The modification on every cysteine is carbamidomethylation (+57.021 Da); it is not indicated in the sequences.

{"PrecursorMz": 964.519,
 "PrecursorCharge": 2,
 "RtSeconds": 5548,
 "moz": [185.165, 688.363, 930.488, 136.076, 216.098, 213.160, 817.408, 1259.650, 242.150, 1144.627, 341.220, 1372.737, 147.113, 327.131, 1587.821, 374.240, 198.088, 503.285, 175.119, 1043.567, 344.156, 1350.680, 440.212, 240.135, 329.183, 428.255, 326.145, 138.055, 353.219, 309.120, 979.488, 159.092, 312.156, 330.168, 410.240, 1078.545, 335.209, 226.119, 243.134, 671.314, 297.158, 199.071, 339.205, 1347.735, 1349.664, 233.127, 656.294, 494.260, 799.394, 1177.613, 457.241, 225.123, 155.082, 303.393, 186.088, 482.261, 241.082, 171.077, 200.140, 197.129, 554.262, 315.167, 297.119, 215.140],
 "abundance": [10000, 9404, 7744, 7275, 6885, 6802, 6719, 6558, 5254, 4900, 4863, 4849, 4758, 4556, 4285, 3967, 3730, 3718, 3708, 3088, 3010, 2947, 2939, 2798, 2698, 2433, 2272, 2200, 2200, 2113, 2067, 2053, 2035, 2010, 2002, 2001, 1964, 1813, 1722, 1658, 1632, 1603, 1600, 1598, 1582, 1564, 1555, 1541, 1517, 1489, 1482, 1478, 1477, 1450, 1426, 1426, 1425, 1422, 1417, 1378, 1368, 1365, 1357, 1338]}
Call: VLQSQLDTLLEGQENIK
Assignment confidence: 0.99
Calculated monoisotopic mass: 1927.0262 Da
Intensity explained: 64%
Bonds covered: 13 of 16
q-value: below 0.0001
Organism: Felis catus
Measured neutral mass: 1927.023 Da
Ions assigned:
y1+ 147.11
a2+ 185.17
int. GQ 186.09
int. TL-H2O 197.13
int. QS-H2O 198.09
b2+ 213.16
int. TL 215.14
int. QS 216.10
int. LE-H2O 225.12
int. LQ 242.15
int. LE 243.13
int. LDT-H2O 312.16
int. QSQ-H2O 326.15
int. LQS 329.18
int. LDT 330.17
b3+ 341.22
int. QSQ 344.16
y3+ 374.24
b4-H2O+ 410.24
b4+ 428.26
y8-NH3++ 457.24
y4+ 503.29
y6+ 688.36
y7-H2O+ 799.39
y7+ 817.41
y8+ 930.49
y9+ 1043.57
y10+ 1144.63
y11+ 1259.65
y12+ 1372.74
y14+ 1587.82

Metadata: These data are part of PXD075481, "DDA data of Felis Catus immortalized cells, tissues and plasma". Species sampled: Felis catus. The sample: material: brain tissue; health: healthy. The digesting enzyme was trypsin. Instrument: Q Exactive HF, HCD.